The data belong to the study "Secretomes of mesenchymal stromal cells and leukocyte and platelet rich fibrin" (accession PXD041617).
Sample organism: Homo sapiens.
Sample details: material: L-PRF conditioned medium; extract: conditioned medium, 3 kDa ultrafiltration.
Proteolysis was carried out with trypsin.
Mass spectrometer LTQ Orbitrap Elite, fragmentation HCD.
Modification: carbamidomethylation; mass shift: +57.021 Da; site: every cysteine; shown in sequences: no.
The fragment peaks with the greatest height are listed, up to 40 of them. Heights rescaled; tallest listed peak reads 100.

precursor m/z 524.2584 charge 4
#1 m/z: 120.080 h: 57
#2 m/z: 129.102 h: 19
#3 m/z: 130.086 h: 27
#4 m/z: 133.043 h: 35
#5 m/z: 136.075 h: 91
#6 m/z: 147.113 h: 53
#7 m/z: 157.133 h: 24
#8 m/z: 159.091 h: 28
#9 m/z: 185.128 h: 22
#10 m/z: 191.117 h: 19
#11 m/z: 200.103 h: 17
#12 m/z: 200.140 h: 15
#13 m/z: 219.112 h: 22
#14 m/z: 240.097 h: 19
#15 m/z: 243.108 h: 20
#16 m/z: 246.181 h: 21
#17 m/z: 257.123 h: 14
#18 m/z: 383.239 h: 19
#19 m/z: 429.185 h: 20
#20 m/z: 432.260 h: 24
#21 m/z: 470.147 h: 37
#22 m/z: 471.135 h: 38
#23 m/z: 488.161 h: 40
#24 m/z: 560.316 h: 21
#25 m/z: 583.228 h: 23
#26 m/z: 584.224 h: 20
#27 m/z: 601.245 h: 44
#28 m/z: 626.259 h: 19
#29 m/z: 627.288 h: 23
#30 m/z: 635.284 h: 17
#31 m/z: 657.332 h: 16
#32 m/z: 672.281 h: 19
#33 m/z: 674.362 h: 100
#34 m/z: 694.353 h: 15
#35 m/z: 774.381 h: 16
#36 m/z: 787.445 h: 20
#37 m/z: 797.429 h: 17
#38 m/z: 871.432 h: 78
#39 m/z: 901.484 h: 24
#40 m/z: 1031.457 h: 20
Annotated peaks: 147.113: y1 +K; 246.181: y2 +V; 383.239: y3 +H; 774.381: y6 +FED; 871.432: y7 +P; 1031.457: y8 +C; 185.128: b2 +IA; 694.353: b6; 129.102: y1-H2O; 130.086: y1-NH3; 635.284: y10-H2O^2; 157.133: a2; 626.259: PFEDH internal; 120.080: imm. F; 133.043: imm. C(cam); 136.075: imm. Y
ID: IAFAQYLQQCPFEDHVK
Confidence: 99%
Close rivals: none found
Mods: only the fixed ones | Theoretical neutral mass: 2093.0040 Da | Mass error: +0.2 ppm | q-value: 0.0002 | Protein match: Albumin (ALB, P02768) | Residues: 49-65 | Species: Homo sapiens